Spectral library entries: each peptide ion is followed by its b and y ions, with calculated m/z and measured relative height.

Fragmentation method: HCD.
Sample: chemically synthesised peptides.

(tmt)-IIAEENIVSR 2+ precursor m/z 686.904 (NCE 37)
[175.119,46] = y1+; [262.151,12] = y2+; [343.254,72] = b1+; [361.219,8] = y3+; [456.338,37] = b2+; [474.303,9] = y4+;
[527.375,29] = b3+; [588.346,35] = y5+; [656.418,42] = b4+; [717.389,29] = y6+; [785.461,51] = b5+; [846.432,16] = y7+;
[899.504,100] = b6+; [917.469,53] = y8+; [1012.588,30] = b7+; [1030.553,83] = y9+; [1111.656,7] = b8+

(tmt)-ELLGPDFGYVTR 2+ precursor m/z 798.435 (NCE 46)
[175.119,41] = y1+; [276.167,8] = y2+; [359.213,100] = b1+; [375.235,3] = y3+; [472.297,52] = b2+; [538.298,3] = y4+;
[585.381,29] = b3+; [595.320,6] = y5+; [642.402,23] = b4+; [742.388,42] = y6+; [854.482,29] = b6+; [857.415,2] = y7+;
[954.468,2] = y8+; [1001.551,3] = b7+; [1011.489,6] = y9+; [1058.572,7] = b8+; [1124.573,4] = y10+; [1237.658,3] = y11+

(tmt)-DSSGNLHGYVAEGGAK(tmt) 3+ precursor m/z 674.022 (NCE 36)
[376.276,28] = y1+; [432.229,4] = b2+; [447.313,9] = y2+; [470.738,33] = b7++; [499.249,100] = b8++; [504.334,10] = y3+;
[561.356,35] = y4+; [576.283,4] = b4+; [580.780,41] = b9++; [609.327,4] = y10++; [630.315,22] = b10++; [665.833,9] = b11++;
[690.326,29] = b5+; [730.354,7] = b12++; [761.435,45] = y6+; [803.410,50] = b6+; [860.504,21] = y7+; [1023.567,10] = y8+;
[1080.589,22] = y9+

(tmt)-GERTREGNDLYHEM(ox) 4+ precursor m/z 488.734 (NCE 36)
[166.053,21] = y1+; [295.096,6] = y2+; [377.202,4] = b8+++; [415.544,100] = b9+++; [432.155,5] = y3+; [453.239,40] = b10+++;
[507.593,73] = b11+++; [553.280,23] = b12+++; [565.299,3] = b8++; [595.218,5] = y4+; [596.294,6] = b13+++; [622.813,59] = b9++;
[679.355,43] = b10++; [708.302,2] = y5+; [760.886,48] = b11++

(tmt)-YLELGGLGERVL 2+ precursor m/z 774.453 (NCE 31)
[231.170,11] = y2+; [387.271,31] = y3+; [393.234,60] = b1+; [506.318,30] = b2+; [573.336,12] = y5+; [635.360,68] = b3+;
[659.372,100] = b10++; [686.420,5] = y6+; [708.906,34] = b11++; [743.441,12] = y7+; [748.444,36] = b4+; [800.462,33] = y8+;
[805.466,14] = b5+; [862.487,24] = b6+; [913.547,50] = y9+; [975.571,28] = b7+; [1032.593,10] = b8+; [1042.589,30] = y10+;
[1155.673,44] = y11+; [1161.635,21] = b9+

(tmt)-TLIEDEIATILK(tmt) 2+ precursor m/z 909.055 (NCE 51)
[331.218,100] = b1+; [376.276,22] = y1+; [444.302,61] = b2+; [489.360,13] = y2+; [557.386,22] = b3+; [602.444,3] = y3+;
[686.429,12] = b4+; [774.529,1] = y5+; [801.456,52] = b5+; [930.498,21] = b6+; [1043.582,2] = b7+; [1114.619,1] = b8+

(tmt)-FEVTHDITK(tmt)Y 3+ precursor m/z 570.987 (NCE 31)
[182.081,2] = y1+; [377.239,2] = b1+; [422.232,14] = b5++; [479.745,100] = b6++; [503.282,11] = y6++; [506.281,11] = b2+;
[536.287,14] = b7++; [539.339,19] = y2+; [553.806,2] = y7++; [586.811,3] = b8++; [603.340,1] = y8++; [605.350,19] = b3+;
[640.387,58] = y3+; [706.397,48] = b4+; [753.471,34] = y4+; [843.456,2] = b5+; [868.498,43] = y5+; [958.483,3] = b6+;
[1005.557,4] = y6+; [1106.604,1] = y7+

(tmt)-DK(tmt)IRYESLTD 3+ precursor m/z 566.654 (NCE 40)
[134.045,44] = y1+; [235.092,92] = y2+; [345.197,31] = b1+; [351.731,19] = b2++; [408.273,24] = b3++; [486.324,16] = b4++;
[567.855,6] = b5++; [632.377,60] = b6++; [675.893,100] = b7++; [677.382,20] = y9++; [702.455,4] = b2+; [732.435,31] = b8++;
[883.416,5] = y7+; [996.500,6] = y8+